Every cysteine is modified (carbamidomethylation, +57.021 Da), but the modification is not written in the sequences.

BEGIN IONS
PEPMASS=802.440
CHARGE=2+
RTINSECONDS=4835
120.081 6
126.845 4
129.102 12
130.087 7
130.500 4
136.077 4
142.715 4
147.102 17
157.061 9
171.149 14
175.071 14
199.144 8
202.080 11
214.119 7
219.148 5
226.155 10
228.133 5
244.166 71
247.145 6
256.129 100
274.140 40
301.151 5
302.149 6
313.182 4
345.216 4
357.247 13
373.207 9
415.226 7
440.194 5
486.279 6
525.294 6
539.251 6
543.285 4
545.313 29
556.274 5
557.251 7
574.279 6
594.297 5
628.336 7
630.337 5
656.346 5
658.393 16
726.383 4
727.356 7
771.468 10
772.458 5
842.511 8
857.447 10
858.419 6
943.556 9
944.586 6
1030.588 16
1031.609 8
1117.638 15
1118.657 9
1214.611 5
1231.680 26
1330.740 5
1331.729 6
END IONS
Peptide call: SSVVNSSTALLGMLPK (99%)
Mods: none; Molecular formula: C69H122N18O23S; Monoisotopic mass: 1602.8651 Da; Share of listed intensity explained: 71%; Bonds covered: 12 of 15; From protein: Probable cation-transporting ATPase exp7 (exp7, P35597); Position in protein: 241-256; Order taken from the database: G12-M13, P15-K16
Fragment matches: 244.17 y2; 357.25 y3; 545.31 y5; 658.39 y6; 771.47 y7; 842.51 y8; 943.56 y9; 1030.59 y10; 1117.64 y11; 1231.68 y12; 1330.74 y13; 175.07 b2; 274.14 b3; 373.21 b4; 574.28 b6; 129.10 y1-18; 130.09 y1-17; 226.16 y2-18; 157.06 b2-18; 256.13 b3-18; 556.27 b6-18; 557.25 b6-17; 171.15 internal-VV-28; 199.14 internal-VV; 202.08 internal-NS; 214.12 internal-VN; 301.15 internal-VNS

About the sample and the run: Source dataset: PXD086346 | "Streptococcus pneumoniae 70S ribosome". organism=Streptococcus pneumoniae TIGR4. Sample conditions: strain: TIGR4; material: purified 70S ribosome; genotype: wild type; extract: in-gel trypsin digest, three gel slices. Proteolysis was carried out with trypsin. These spectra were measured on Q Exactive HF.